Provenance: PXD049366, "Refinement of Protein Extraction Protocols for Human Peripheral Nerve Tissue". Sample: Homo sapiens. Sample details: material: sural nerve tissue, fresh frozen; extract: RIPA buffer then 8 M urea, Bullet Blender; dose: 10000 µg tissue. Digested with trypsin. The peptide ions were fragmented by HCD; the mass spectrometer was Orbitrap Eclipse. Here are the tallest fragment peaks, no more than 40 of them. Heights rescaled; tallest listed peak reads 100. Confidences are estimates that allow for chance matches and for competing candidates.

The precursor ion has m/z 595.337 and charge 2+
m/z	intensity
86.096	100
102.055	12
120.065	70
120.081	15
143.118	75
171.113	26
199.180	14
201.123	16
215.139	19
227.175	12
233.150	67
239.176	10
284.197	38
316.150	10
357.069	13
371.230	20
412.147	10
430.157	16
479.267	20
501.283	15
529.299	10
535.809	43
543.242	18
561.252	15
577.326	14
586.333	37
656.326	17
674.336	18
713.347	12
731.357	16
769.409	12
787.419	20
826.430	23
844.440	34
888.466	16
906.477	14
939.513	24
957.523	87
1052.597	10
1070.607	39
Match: GILSGTSDLLLT (prob. 0.99)
Modified residues: none; Backbone bonds with an ion: 8 of 11; Protein: Vinculin (VCL, P18206); Species: Homo sapiens
Ions assigned:
m/z 86.096: immonium L/I
m/z 102.055: y1-H2O
m/z 120.065: y1
m/z 143.118: a2
m/z 171.113: b2
m/z 199.180: int(IL-CO)
m/z 201.123: int(LS)
m/z 215.139: y2-H2O
m/z 227.175: int(IL)
m/z 233.150: y2
m/z 284.197: b3
m/z 316.150: int(SDL)
m/z 371.230: b4
m/z 529.299: b6
m/z 586.333: parent-H2O^2
m/z 713.347: b8-H2O
m/z 731.357: b8
m/z 826.430: b9-H2O
m/z 844.440: b9
m/z 888.466: y9-H2O
m/z 906.477: y9
m/z 939.513: b10-H2O
m/z 957.523: b10
m/z 1052.597: b11-H2O
m/z 1070.607: b11